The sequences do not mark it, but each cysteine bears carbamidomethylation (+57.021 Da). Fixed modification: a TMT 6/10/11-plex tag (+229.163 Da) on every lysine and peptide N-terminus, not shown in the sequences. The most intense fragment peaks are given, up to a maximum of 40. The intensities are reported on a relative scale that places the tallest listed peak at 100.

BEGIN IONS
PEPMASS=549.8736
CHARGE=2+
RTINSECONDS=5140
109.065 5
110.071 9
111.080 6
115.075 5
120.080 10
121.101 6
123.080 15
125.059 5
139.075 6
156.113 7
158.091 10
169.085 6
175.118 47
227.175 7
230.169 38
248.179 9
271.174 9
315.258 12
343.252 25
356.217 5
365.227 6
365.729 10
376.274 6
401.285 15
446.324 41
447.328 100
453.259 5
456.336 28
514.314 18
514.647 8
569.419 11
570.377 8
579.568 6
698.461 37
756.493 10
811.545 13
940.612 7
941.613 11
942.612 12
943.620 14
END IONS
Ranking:
  LLIELIR: 0.50
  LLIELLR: 0.50
The sequence fits with Ile and with Leu.
Precursor neutral mass: 1097.733 Da
Labelled peaks, taking the likeliest candidate: 158.091 is y1-NH3, 175.118 is y1, 230.169 is whole tag, 271.174 is y2-NH3, 315.258 is a1, 343.252 is b1, 356.217 is int. LIE, 401.285 is y3, 456.336 is b2, 569.419 is b3, 698.461 is b4, 756.493 is y6, 811.545 is b5

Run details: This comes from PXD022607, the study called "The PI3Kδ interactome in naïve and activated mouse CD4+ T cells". Sample origin: Mus musculus. Streptavidin pull-down of p110δ-AviTag or control from lysates; in-gel trypsin digestion; TMT10plex labelling; high-pH reversed-phase fractionation; nLC-MS/MS on Q Exactive Plus with HCD. Conditions of this sample: material: CD4+ T cell blasts; extract: streptavidin affinity purification; mixed: p110δ-AviTag vs control pull-down, unstimulated vs TCR-stimulated. Proteins were subjected to digestion with trypsin. MS/MS on Q Exactive Plus, fragmentation by HCD.